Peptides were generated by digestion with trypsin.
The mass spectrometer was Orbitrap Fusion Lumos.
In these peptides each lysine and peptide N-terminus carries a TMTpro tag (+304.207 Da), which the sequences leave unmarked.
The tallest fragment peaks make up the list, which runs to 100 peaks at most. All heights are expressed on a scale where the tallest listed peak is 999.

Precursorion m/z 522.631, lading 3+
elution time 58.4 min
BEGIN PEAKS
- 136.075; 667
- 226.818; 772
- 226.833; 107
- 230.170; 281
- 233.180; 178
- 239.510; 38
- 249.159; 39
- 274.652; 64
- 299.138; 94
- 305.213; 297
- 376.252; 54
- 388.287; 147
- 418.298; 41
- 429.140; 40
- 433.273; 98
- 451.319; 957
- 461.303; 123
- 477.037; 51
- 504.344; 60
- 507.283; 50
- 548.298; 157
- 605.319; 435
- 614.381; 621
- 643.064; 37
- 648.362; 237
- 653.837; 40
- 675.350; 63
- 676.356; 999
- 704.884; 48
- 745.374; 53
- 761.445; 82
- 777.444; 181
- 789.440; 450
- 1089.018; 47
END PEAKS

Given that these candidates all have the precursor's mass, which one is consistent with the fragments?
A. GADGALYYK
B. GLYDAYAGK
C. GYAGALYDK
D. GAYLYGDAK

A

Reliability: 0.99
Fragment matches: 676.356 b5 | 451.319 y1 | 136.075 imm. Y | 614.381 y2 | 789.440 b6 | 605.319 b4 | 305.213 intact tag | 648.362 a5 | 777.444 y3 | 548.298 b3 | 433.273 b2 | 761.445 a6